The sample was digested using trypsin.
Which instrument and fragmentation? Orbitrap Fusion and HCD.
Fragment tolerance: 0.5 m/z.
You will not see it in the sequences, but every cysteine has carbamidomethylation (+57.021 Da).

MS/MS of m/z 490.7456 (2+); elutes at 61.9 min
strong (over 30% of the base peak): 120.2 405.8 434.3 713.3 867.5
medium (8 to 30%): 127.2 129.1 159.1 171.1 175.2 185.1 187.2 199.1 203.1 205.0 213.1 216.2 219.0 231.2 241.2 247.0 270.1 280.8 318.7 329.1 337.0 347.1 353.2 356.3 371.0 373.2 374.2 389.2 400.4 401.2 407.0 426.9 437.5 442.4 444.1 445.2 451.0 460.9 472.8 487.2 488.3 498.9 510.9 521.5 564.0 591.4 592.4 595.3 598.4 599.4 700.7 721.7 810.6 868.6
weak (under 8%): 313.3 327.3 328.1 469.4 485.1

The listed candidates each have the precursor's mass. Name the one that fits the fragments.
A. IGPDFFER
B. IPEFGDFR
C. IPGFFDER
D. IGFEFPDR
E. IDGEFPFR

A

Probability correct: 99%
Peak assignments: imm(F) at 120.2, b2 at 171.1, y1 at 175.2, y6++ at 405.8, y7++ at 434.3, y4 at 598.4, y5 at 713.3, y6 at 810.6, y7 at 867.5, y7 iso1 at 868.6